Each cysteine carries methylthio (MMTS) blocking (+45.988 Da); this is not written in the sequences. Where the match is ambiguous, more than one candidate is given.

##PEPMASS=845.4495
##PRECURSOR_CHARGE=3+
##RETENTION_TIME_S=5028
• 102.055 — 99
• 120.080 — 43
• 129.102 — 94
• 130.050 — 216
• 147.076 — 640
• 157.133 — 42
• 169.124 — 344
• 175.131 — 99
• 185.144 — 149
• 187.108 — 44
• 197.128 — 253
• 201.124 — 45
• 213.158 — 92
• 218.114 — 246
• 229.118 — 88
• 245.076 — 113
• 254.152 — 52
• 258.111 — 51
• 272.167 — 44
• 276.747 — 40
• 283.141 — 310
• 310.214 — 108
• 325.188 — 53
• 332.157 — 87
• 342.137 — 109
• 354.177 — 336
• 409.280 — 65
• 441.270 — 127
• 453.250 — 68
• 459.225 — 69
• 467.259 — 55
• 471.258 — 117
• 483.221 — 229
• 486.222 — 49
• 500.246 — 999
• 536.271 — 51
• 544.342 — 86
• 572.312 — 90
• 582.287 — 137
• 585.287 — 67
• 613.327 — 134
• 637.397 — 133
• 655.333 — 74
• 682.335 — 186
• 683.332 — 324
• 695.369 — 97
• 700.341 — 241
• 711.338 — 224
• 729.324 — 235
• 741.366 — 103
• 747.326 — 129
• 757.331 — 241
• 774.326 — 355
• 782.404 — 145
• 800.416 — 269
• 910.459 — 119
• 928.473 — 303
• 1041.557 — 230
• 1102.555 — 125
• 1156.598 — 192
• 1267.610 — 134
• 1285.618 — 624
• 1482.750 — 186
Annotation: y1 147.076 | y2 218.114 | y3 332.157 | y5 500.246 | y6 613.327 | b6 471.258 | b7 572.312 | b9 800.416 | b10 928.473 | b11 1041.557 | b12 1156.598 | b13 1285.618 | y1-NH3 130.050 | y5-NH3 483.221 | y7-NH3 711.338 | b3-H2O 254.152 | b4-H2O 325.188 | b6-H2O 453.250 | b8-H2O 683.332 | b9-H2O 782.404 | b10-H2O 910.459 | b13-H2O 1267.610 | a2 157.133 | PV internal 197.128 | EV-CO internal 201.124 | VL internal 213.158 | EV internal 229.118 | DE internal 245.076 | PAN internal 283.141 | PVL internal 310.214 | PANA internal 354.177 | PVLV internal 409.280 | LVLD internal 441.270 | QIDE internal 486.222 | imm E 102.055
Suggested sequence: LASAGATEVQIDEPVLVLDLPANAQ - 99%
Mods: none | Elemental formula: C111H184N28O39 | Organism: Saccharomyces cerevisiae | Peptide ends: one end was not made by the enzyme | Order not shown by the fragments: L1-A6, E8-V9, P14-D19, P21-A22

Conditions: Source organism: Saccharomyces cerevisiae. The study compares the probiotic properties of two Saccharomyces cerevisiae strains with a commercial probiotic yeast (S. boulardii) and characterises their extracellular vesicles. The vesicles were isolated by multistep filtration and their protein cargo was profiled by LC-MS/MS to find extracellular vesicle marker proteins. The sample: material: extracellular vesicles. Digestion of the proteins employed trypsin. The data come from Q Exactive.